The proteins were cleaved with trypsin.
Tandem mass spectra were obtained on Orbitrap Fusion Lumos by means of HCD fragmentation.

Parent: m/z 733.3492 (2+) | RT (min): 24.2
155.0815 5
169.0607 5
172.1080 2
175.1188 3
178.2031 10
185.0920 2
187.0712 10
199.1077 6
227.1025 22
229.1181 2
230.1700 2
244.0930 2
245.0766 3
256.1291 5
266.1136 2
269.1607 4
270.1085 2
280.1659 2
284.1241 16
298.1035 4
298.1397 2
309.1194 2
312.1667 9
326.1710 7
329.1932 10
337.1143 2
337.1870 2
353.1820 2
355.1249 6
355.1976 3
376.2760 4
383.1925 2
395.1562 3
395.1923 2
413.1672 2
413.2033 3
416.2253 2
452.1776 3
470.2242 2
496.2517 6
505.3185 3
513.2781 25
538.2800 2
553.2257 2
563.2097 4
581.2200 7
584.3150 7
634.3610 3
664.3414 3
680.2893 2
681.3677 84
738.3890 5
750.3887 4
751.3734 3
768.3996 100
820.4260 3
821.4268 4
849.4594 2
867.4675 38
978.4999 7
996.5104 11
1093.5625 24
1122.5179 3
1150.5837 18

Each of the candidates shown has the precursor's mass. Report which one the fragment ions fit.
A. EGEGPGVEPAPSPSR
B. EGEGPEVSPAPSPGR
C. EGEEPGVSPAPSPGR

(B)
b and y ion matches: 5 for A, 12 for B and 10 for C.

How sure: 99%
Fragment ions:
m/z 175.1188: y(1) +R
m/z 329.1932: y(3) +PG
m/z 416.2253: y(4) +S
m/z 513.2781: y(5) +P
m/z 584.3150: y(6) +A
m/z 681.3677: y(7) +P
m/z 768.3996: y(8) +S
m/z 867.4675: y(9) +V
m/z 996.5104: y(10) +E
m/z 1093.5625: y(11) +P
m/z 1150.5837: y(12) +G
m/z 187.0712: b(2) +EG
m/z 312.1667: y(3)-NH3
m/z 496.2517: y(5)-NH3
m/z 664.3414: y(7)-NH3
m/z 750.3887: y(8)-H2O
m/z 751.3734: y(8)-NH3
m/z 849.4594: y(9)-H2O
m/z 978.4999: y(10)-H2O
m/z 538.2800: y(11)-H2O²⁺
m/z 169.0607: b(2)-H2O
m/z 298.1035: b(3)-H2O
m/z 355.1249: b(4)-H2O
m/z 452.1776: b(5)-H2O
m/z 581.2200: b(6)-H2O
m/z 680.2893: b(7)-H2O
m/z 155.0815: internal GP
m/z 185.0920: internal SP
m/z 199.1077: internal PE-CO
m/z 227.1025: internal PE
m/z 229.1181: internal EV
m/z 244.0930: internal GEG
m/z 256.1291: internal SPA
m/z 266.1136: internal EGP-H2O
m/z 284.1241: internal EGP
m/z 326.1710: internal PEV
m/z 353.1820: internal SPAP
m/z 355.1976: internal VSPA
m/z 383.1925: internal GPEV
m/z 413.1672: internal EGPE
m/z 413.2033: internal PEVS